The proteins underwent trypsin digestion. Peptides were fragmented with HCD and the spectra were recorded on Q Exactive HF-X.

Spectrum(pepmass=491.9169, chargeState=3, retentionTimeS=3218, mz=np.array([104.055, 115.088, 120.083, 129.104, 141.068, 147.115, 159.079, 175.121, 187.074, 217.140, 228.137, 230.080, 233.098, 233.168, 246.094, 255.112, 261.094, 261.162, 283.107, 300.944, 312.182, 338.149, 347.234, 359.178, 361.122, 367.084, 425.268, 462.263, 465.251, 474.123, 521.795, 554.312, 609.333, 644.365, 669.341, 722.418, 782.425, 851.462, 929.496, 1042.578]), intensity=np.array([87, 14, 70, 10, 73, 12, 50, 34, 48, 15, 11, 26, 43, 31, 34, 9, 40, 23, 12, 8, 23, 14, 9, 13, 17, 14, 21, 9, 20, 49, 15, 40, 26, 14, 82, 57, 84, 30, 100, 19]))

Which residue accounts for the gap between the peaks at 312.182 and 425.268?
Difference 113.086, in line with leucine or isoleucine (L/I) (residue mass 113.084).

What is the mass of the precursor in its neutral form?
Result 1472.729 Da; calc: (m/z − 1.00728) × 3.

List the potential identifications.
{"ADGGMLFLDEIHR": "99%"}

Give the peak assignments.
175.12 is y1, 312.18 is y2, 425.27 is y3, 554.31 is y4, 669.34 is y5, 782.43 is y6, 929.50 is y7, 465.25 is y7^2+, 1042.58 is y8, 521.80 is y8^2+, 187.07 is b2, 283.11 is b4-H2O, 159.08 is a2, 230.08 is int. DGG, 233.17 is int. LF-CO, 246.09 is int. GGM, 261.16 is int. LF, 359.18 is int. GGML, 361.12 is int. DGGM, 104.06 is imm M, 120.08 is imm F
Probable co-eluting peptide: MELFDSLK [z=2] - 147.12 is y1, 261.09 is b2, 347.23 is y3, 462.26 is y4, 609.33 is y5, 722.42 is y6, 851.46 is y7